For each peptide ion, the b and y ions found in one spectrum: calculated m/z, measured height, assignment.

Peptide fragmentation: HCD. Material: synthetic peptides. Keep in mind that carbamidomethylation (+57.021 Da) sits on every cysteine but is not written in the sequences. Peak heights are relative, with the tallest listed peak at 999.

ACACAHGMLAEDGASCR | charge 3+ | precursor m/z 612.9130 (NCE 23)
175.119 | 10 <y1>
232.075 | 270 <b2>
303.112 | 60 <b3>
333.137 | 60 <y6(2+)>
335.150 | 30 <y2>
364.634 | 10 <b7(2+)>
397.659 | 70 <y7(2+)>
422.182 | 240 <y3>
430.154 | 80 <b8(2+)>
433.177 | 80 <y8(2+)>
486.696 | 350 <b9(2+)>
489.719 | 50 <y9(2+)>
493.219 | 90 <y4>
522.215 | 210 <b10(2+)>
550.240 | 390 <y5>
586.736 | 190 <b11(2+)>
644.249 | 180 <b12(2+)>
652.280 | 50 <y12(2+)>
665.267 | 509 <y6>
672.760 | 70 <b13(2+)>
687.798 | 50 <y13(2+)>
708.279 | 20 <b14(2+)>
767.813 | 170 <y14(2+)>
794.310 | 420 <y7>
803.332 | 999 <y15(2+)>
859.301 | 140 <b8>
865.347 | 220 <y8>
883.347 | 70 <y16(2+)>
972.385 | 160 <b9>
978.431 | 60 <y9>
1043.422 | 120 <b10>
1166.493 | 10 <y11>
1172.465 | 30 <b11>

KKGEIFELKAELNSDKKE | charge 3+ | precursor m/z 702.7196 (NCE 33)
129.102 | 999 <b2(2+)>
148.060 | 30 <y1>
257.197 | 150 <b2>
276.155 | 230 <y2>
404.250 | 160 <y3>
416.732 | 10 <b7(2+)>
443.261 | 30 <b4>
519.277 | 20 <y4>
537.321 | 20 <b9(2+)>
556.345 | 50 <b5>
572.840 | 40 <b10(2+)>
581.309 | 40 <y10(2+)>
606.309 | 40 <y5>
637.361 | 30 <b11(2+)>
637.851 | 50 <y11(2+)>
693.903 | 20 <b12(2+)>
703.414 | 60 <b6>
720.352 | 70 <y6>
775.907 | 30 <y13(2+)>
832.456 | 130 <b7>
833.436 | 100 <y7>
851.954 | 90 <b15(2+)>
916.002 | 40 <b16(2+)>
925.481 | 100 <y16(2+)>
945.540 | 120 <b8>
962.479 | 60 <y8>
989.528 | 60 <y17(2+)>
1033.516 | 140 <y9>
1073.635 | 20 <b9>
1161.611 | 40 <y10>
1274.695 | 20 <y11>
1403.738 | 20 <y12>

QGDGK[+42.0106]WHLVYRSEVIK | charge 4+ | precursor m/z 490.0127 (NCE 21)
147.113 | 50 <y1>
358.136 | 100 <b4>
415.243 | 120 <y10(3+)>
447.756 | 10 <y7(2+)>
477.270 | 999 <y11(3+)>
490.581 | 70 <b12(3+)>
497.290 | 40 <y8(2+)>
533.972 | 150 <y12(3+)>
552.979 | 380 <y13(3+)>
553.832 | 70 <y9(2+)>
591.321 | 250 <y14(3+)>
604.313 | 60 <b15(3+)>
610.328 | 290 <y15(3+)>
622.362 | 100 <y10(2+)>
715.401 | 20 <y11(2+)>

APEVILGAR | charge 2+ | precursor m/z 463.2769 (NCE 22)
169.097 | 160 <b2>
175.119 | 10 <y1>
246.156 | 20 <y2>
265.176 | 10 <y5(2+)>
298.140 | 160 <b3>
303.178 | 200 <y3>
379.232 | 20 <y7(2+)>
397.208 | 150 <b4>
416.262 | 220 <y4>
427.758 | 999 <y8(2+)>
510.292 | 90 <b5>
529.346 | 320 <y5>
623.376 | 60 <b6>
628.414 | 190 <y6>
757.457 | 240 <y7>
854.509 | 20 <y8>

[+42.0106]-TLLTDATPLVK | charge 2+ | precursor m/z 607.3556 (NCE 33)
147.113 | 180 <y1>
246.181 | 200 <y2>
257.150 | 410 <b2>
359.265 | 40 <y3>
370.234 | 280 <b3>
422.742 | 20 <y8(2+)>
456.318 | 999 <y4>
479.284 | 20 <y9(2+)>
535.826 | 40 <y10(2+)>
557.366 | 160 <y5>
628.403 | 290 <y6>
657.345 | 40 <b6>
743.430 | 440 <y7>
844.477 | 939 <y8>
855.446 | 20 <b8>
957.562 | 170 <y9>

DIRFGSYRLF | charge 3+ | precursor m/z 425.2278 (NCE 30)
166.086 | 150 <y1>
279.170 | 40 <y2>
385.219 | 170 <b3>
435.271 | 210 <y3>
498.257 | 90 <b8(2+)>
523.283 | 999 <y8(2+)>
579.825 | 150 <y9(2+)>
589.309 | 70 <b5>
598.335 | 280 <y4>
685.367 | 180 <y5>
742.388 | 120 <y6>
889.457 | 30 <y7>

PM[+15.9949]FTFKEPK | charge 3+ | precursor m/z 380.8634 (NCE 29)
147.113 | 340 <y1>
187.108 | 10 <y3(2+)>
244.166 | 999 <y2>
245.095 | 460 <b2>
251.155 | 20 <y4(2+)>
324.689 | 30 <y5(2+)>
373.208 | 90 <y3>
375.213 | 50 <y6(2+)>
384.691 | 20 <b6(2+)>
392.164 | 230 <b3>
448.747 | 90 <y7(2+)>
493.212 | 200 <b4>
497.739 | 30 <b8(2+)>
501.303 | 210 <y4>
522.265 | 40 <y8(2+)>
640.280 | 60 <b5>
648.372 | 170 <y5>
749.419 | 170 <y6>
768.375 | 20 <b6>

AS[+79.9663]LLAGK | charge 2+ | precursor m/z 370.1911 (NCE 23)
147.113 | 130 <y1>
194.631 | 30 <y4(2+)>
204.134 | 390 <y2>
239.043 | 130 <b2>
251.173 | 30 <y5(2+)>
275.171 | 799 <y3>
352.127 | 40 <b3>
388.255 | 999 <y4>
465.211 | 20 <b4>
501.340 | 380 <y5>
668.338 | 160 <y6>

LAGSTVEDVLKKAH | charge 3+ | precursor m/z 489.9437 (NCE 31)
156.077 | 829 <y1>
185.128 | 360 <b2>
227.114 | 120 <y2>
242.150 | 70 <b3>
329.182 | 10 <b4>
348.232 | 20 <y6(2+)>
355.209 | 130 <y3>
405.745 | 30 <y7(2+)>
470.267 | 100 <y8(2+)>
483.304 | 130 <y4>
519.801 | 160 <y9(2+)>
570.325 | 200 <y10(2+)>
596.388 | 120 <y5>
613.841 | 140 <y11(2+)>
642.351 | 999 <y12(2+)>
677.870 | 709 <y13(2+)>
695.456 | 80 <y6>
810.483 | 120 <y7>
939.526 | 210 <y8>
1038.594 | 50 <y9>
1139.642 | 10 <y10>

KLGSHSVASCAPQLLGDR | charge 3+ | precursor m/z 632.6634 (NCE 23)
175.119 | 40 <y1>
347.167 | 190 <y3>
355.203 | 60 <b7(2+)>
390.722 | 90 <b8(2+)>
399.727 | 859 <y7(2+)>
434.238 | 90 <b9(2+)>
435.246 | 110 <y8(2+)>
460.251 | 170 <y4>
514.253 | 250 <b10(2+)>
515.261 | 60 <y9(2+)>
549.772 | 999 <b11(2+)>
558.777 | 30 <y10(2+)>
573.336 | 140 <y5>
594.296 | 30 <y11(2+)>
598.298 | 60 <b12(2+)>
610.331 | 10 <b6>
662.327 | 170 <b13(2+)>
701.394 | 70 <y6>
709.399 | 40 <b7>
718.869 | 210 <b14(2+)>
775.411 | 170 <b15(2+)>
780.436 | 70 <b8>
798.447 | 989 <y7>
827.902 | 30 <y16(2+)>
861.436 | 20 <b17(2+)>
867.468 | 40 <b9>
869.484 | 130 <y8>
884.444 | 60 <y17(2+)>
1027.499 | 60 <b10>
1029.515 | 60 <y9>
1098.536 | 320 <b11>
1116.547 | 50 <y10>
1187.584 | 40 <y11>

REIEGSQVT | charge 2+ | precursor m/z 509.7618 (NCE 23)
120.066 | 140 <y1>
219.134 | 140 <y2>
336.669 | 40 <b6(2+)>
399.235 | 30 <b3>
400.698 | 160 <b7(2+)>
450.233 | 280 <b8(2+)>
528.278 | 50 <b4>
585.299 | 40 <b5>
672.331 | 70 <b6>
800.390 | 999 <b7>
899.458 | 280 <b8>